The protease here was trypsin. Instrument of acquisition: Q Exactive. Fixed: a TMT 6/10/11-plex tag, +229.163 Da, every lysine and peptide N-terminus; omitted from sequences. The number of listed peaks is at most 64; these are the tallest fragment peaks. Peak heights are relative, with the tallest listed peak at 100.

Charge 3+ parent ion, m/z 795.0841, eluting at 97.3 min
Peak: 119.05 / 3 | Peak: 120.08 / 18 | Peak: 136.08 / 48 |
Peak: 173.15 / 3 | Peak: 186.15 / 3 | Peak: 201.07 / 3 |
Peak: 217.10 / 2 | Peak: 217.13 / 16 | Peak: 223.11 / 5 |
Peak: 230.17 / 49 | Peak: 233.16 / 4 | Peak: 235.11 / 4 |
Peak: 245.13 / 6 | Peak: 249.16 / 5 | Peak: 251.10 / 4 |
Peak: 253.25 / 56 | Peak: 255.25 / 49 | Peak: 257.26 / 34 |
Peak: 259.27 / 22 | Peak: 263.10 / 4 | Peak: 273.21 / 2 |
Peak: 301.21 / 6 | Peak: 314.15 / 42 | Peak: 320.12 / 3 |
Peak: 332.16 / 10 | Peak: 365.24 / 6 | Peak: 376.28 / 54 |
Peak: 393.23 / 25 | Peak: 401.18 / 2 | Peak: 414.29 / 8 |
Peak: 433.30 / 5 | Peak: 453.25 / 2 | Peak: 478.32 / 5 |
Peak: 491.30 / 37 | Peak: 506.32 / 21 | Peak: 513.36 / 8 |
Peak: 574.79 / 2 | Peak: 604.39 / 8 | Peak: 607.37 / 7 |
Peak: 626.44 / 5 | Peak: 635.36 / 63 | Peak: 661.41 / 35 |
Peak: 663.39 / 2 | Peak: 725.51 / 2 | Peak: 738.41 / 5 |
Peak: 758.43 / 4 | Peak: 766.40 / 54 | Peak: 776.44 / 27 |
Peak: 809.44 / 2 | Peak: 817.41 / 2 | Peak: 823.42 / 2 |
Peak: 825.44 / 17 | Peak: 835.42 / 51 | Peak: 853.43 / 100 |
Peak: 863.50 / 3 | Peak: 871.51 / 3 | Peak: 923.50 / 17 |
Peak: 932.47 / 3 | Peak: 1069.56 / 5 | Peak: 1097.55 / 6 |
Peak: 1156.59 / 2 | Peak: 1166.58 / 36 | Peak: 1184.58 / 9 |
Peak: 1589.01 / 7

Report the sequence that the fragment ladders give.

Precursor: m/z 795.0841; charge: 3+; neutral mass: 2382.230 Da.

y ladder as read from the C-terminus, with water plus a proton (19.018) as the base:
y1 376.28: +357.26 = K(+229.16)
y2 491.30: +115.02 = D
y3 604.39: +113.09 = L/I
y4 661.41: +57.02 = G
y5 776.44: +115.03 = D
y6 923.50: +147.06 = F
Spacing between the final y ion and MH+: 1459.74 = a gap of unknown composition

b ions in order from the N-terminus, measured from a proton (1.007):
b1 393.23: +392.22 = Y with the terminal +229.16
b2 506.32: +113.09 = L/I
b3 635.36: +129.04 = E
b4 766.40: +131.04 = M
b5 853.43: +87.03 = S
b7 1097.55: +244.12 = perhaps F + P, or L/I + M (order unknown)
b8 1184.58: +87.03 = S

Joining the ladders at b 1184.58 and y 923.50: 276.17 = perhaps L/I + Y (order unknown)

Result: YLEMS{244.12}S{276.17}FDGLDK, incomplete where a mass is shown. Any L could be I.

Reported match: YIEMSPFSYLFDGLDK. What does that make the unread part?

PF accounts for the 244.12 gap (calc. 244.121).
YL accounts for the 276.17 gap (calc. 276.147).
The peptide's calculated mass is 2382.222 Da.

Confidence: firm
Matched peaks:
120.08,imm F
136.08,imm Y
217.10,int. FS-H2O
217.13,int. PF-CO
223.11,int. SY-CO
230.17,tag ion
235.11,int. FS
245.13,int. PF
251.10,int. SY
263.10,int. FD
314.15,int. SPF-H2O
320.12,int. FDG
332.16,int. SPF
365.24,a1
376.28,y1
393.23,b1
453.25,y6-H2O++
478.32,a2
491.30,y2
506.32,b2
604.39,y3
607.37,a3
635.36,b3
661.41,y4
738.41,a4
758.43,y5-H2O
766.40,b4
776.44,y5
825.44,a5
835.42,b5-H2O
853.43,b5
923.50,y6
932.47,b6-H2O
1069.56,a7
1097.55,b7
1156.59,a8
1166.58,b8-H2O
1184.58,b8
Another precursor seems to contribute: AIVIVTVTEGK, charge 2, m/z 794.51; its peaks: b2 414.29, y2 433.30, b3 513.36, b4 626.44, y4 663.39, b5 725.51, y6 863.50